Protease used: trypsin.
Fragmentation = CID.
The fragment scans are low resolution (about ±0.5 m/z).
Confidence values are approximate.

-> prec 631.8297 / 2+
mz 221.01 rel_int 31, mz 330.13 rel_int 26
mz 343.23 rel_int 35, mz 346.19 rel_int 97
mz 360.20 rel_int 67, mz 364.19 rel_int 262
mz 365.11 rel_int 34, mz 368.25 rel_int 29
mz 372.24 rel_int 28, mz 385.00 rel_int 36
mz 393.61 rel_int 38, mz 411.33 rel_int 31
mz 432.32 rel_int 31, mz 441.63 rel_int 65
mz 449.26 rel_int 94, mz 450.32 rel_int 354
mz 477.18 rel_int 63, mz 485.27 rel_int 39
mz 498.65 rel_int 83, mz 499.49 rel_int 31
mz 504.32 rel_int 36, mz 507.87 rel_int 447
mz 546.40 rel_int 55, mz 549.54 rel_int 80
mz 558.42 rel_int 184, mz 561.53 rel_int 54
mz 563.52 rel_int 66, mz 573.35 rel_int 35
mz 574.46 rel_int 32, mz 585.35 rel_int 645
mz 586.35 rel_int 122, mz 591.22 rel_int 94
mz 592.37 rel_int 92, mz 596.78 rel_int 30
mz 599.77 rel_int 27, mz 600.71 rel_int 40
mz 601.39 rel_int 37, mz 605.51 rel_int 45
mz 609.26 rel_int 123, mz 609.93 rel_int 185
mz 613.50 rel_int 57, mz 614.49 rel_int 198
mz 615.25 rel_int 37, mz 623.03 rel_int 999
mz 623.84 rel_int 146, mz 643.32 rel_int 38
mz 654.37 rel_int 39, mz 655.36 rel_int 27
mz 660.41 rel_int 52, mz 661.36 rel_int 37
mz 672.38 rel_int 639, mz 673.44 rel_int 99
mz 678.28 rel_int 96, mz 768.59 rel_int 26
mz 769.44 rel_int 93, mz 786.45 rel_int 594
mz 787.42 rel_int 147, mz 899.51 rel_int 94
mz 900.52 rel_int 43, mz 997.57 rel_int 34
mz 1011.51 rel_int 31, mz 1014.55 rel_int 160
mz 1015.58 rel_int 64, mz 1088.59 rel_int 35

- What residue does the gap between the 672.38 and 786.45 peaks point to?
  The gap comes to 114.07. The residue that fits is asparagine (N), residue mass 114.04.

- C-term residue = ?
  R (arginine).

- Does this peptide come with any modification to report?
  Yes, this peptide has carbamidomethylation on K9.

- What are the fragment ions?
  360.20: y2 +K[+57.0215]R, 585.35: y4 +PQ, 672.38: y5 +S, 786.45: y6 +N, 899.51: y7 +L, 450.32: y7++, 1014.55: y8 +D, 507.87: y8++, 558.42: y9++ +T, 364.19: b3 +FTD, 477.18: b4 +L, 591.22: b5 +N, 678.28: b6 +S, 1088.59: b9 +PQK[+57.0215], 343.23: y2-NH3, 654.37: y5-H2O, 769.44: y6-NH3, 997.57: y8-NH3, 346.19: b3-H2O, 573.35: b5-H2O, 449.26: a4, 623.03: prec-H2O++, 365.11: b3 isotope, 586.35: y4 isotope, 673.44: y5 isotope, 787.42: y6 isotope, 900.52: y7 isotope, 1015.58: y8 isotope

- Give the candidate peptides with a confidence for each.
  FTDLNSPQK[+57.0215]R
Confidence: very likely, 90%

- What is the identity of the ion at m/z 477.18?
  The peak at m/z 477.18 belongs to b4, i.e. the first 4 residues (FTDL), charge 1+.